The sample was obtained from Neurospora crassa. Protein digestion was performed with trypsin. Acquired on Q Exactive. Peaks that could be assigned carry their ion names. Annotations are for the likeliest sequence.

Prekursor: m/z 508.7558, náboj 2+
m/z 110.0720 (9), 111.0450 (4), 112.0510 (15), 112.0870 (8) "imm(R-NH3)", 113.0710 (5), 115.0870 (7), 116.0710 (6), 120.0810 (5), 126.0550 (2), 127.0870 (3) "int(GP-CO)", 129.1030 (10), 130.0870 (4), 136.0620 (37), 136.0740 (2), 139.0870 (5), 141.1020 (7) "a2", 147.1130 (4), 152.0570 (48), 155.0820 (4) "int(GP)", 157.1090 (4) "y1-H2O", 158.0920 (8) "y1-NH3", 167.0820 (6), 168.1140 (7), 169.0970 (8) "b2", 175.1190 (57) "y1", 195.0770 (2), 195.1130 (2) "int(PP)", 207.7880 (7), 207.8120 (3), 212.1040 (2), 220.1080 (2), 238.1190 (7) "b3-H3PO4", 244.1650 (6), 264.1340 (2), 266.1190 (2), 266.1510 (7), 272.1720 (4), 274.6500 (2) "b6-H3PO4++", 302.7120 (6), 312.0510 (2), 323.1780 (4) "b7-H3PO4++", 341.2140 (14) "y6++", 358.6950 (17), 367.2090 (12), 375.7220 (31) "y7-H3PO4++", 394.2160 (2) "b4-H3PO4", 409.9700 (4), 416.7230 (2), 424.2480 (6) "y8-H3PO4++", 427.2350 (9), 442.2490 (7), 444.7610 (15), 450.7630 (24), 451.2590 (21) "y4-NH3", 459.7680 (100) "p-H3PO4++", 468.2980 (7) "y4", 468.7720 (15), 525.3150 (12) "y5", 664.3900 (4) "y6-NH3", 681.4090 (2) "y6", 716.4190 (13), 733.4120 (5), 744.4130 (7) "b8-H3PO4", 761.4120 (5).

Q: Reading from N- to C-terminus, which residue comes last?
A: Arginine, symbol R.

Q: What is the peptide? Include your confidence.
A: APS[+79.9663]RGPPVR
Probability: 0.99
Runners-up: none found

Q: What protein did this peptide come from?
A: DUF8035 domain-containing protein (NCU00627, Q7SI25), residues 28 to 36.